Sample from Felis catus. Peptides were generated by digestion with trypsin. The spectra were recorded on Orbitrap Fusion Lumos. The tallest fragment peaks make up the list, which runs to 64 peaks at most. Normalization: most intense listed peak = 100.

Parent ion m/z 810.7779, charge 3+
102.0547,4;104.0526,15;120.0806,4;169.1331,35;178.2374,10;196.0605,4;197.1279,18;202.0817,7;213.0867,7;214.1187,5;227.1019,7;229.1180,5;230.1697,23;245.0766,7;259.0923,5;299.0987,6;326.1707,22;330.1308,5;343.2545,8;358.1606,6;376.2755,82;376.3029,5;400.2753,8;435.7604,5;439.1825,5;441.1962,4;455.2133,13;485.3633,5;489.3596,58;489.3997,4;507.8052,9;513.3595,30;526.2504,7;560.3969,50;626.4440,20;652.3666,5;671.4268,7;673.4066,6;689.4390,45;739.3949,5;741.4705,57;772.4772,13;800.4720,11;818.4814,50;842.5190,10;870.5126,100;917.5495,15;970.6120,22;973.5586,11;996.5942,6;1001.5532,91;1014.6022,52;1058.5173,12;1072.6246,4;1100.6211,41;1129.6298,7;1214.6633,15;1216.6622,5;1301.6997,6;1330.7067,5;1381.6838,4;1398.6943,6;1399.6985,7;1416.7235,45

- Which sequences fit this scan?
  (tmt)-LGILDEMVNSDPVEEAIK(tmt), probability 0.99

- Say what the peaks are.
  y1 at 376.2755, y2 at 489.3596, y3 at 560.3969, y4 at 689.4390, y5 at 818.4814, y6 at 917.5495, y7 at 1014.6022, y7++ at 507.8052, y8 at 1129.6298, y9 at 1216.6622, y10 at 1330.7067, b1 at 343.2545, b2 at 400.2753, b3 at 513.3595, b4 at 626.4440, b5 at 741.4705, b6 at 870.5126, b7 at 1001.5532, b8 at 1100.6211, b9 at 1214.6633, b10 at 1301.6997, b11 at 1416.7235, y4-H2O at 671.4268, y5-H2O at 800.4720, y7-H2O at 996.5942, b11-NH3 at 1399.6985, a3 at 485.3633, a6 at 842.5190, a7 at 973.5586, a8 at 1072.6246, internal-PV-CO at 169.1331, internal-PV at 197.1279, internal-NS at 202.0817, internal-DP at 213.0867, internal-VN at 214.1187, internal-LD at 229.1180, internal-DE at 245.0766, internal-EE at 259.0923, internal-PVE at 326.1707, internal-EEA at 330.1308, internal-LDE at 358.1606, internal-DPVE at 441.1962, internal-PVEE at 455.2133, internal-PVEEA at 526.2504, imm E at 102.0547, imm M at 104.0526, whole tag at 230.1697

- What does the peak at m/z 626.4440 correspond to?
  It is b4 at m/z 626.4440: the first 4 residues (LGIL), charge 1+.

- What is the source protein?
  Peroxisomal bifunctional enzyme (EHHADH, A0ABI8A615), residues 249 to 266.